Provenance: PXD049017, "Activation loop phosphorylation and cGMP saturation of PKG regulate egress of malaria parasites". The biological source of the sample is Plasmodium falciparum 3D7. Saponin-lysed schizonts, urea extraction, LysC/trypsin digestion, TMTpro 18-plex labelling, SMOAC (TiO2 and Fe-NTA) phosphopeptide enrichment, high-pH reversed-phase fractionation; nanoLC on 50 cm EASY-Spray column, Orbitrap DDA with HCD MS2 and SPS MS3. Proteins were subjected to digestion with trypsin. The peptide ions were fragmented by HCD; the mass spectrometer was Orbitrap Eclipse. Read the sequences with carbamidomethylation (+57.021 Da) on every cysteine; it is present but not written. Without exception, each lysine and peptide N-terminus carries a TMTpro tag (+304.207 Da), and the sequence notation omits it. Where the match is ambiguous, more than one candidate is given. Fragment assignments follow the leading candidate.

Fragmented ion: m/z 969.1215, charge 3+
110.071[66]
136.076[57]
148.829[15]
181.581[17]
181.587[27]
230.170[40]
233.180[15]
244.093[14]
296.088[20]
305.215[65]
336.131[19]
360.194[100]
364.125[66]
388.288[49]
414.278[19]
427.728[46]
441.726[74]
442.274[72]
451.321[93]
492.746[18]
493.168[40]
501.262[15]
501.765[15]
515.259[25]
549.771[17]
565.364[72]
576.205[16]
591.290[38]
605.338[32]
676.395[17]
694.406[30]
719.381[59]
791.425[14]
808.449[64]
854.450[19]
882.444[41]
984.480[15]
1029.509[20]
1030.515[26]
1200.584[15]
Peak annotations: 451.321: y1, 565.364: y2, 694.406: y3, 808.449: y4, 442.274: b1, 605.338: b2, 719.381: b3, 360.194: b3²⁺, 882.444: b4, 441.726: b4²⁺, 1029.509: b5, 515.259: b5²⁺, 676.395: y3-H2O, 791.425: y4-NH3, 549.771: b6-H3PO4²⁺, 414.278: a1, 854.450: a4, 244.093: internal EN, 110.071: imm H, 136.076: imm Y, 305.215: cleaved tag, 1030.515: b5 M+1
Match: HYNYFS[Phospho]TIESDENINENK (prob. 85%) or HYNYFSTIES[Phospho]DENINENK (prob. 10%)
The site of the modification is ambiguous.
PTMs: phosphorylation on S6; Mass error: -1.3 ppm; Share of listed intensity explained: 67%; Organism: Plasmodium falciparum; Order not shown by the fragments: S6-I14